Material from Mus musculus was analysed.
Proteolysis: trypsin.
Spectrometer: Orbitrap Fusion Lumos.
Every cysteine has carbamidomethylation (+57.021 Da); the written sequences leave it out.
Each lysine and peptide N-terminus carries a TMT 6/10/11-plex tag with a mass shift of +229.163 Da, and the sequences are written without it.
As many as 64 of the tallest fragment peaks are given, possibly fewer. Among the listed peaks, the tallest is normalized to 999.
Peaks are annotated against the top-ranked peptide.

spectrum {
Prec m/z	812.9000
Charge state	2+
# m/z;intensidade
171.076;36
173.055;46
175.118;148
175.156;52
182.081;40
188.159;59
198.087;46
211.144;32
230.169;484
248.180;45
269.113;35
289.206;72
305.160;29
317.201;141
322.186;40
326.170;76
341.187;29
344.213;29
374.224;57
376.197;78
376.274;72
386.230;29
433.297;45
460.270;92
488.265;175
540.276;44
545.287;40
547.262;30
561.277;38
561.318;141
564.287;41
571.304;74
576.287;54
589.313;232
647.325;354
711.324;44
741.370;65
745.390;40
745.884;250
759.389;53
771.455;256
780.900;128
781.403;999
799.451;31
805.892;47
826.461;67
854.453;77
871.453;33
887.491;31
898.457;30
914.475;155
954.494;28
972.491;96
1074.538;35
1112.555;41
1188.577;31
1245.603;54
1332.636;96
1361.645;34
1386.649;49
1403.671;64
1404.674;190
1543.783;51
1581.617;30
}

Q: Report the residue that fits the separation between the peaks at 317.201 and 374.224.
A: The match is glycine (G): gap 57.023, residue mass 57.021.

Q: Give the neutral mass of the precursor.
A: The neutral mass is 1623.785 Da, from (m/z − 1.00728) × 2.

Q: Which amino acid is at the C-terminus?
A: Arginine, symbol R.

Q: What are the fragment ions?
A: 175.118: y1 | 230.169: cleaved tag | 289.206: a1 | 305.160: y2-NH3 | 317.201: b1 | 322.186: y2 | 326.170: PLD internal | 374.224: b2 | 460.270: a3 | 488.265: b3 | 547.262: y4-NH3 | 561.318: a4 | 564.287: y4 | 571.304: b4-H2O | 589.313: b4 | 647.325: y5-CH4SO | 711.324: y5 | 771.455: a6 | 780.900: prec-CH4SO++ | 799.451: b6 | 914.475: b7 | 972.491: y8-CH4SO

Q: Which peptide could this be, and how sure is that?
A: SGNTPLDM(ox)NQFR
Posterior probability: 0.99
Other possibilities: none found

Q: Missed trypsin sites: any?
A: None were missed.

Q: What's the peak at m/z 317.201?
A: m/z 317.201, ion b1, the first residue (S), charge 1+.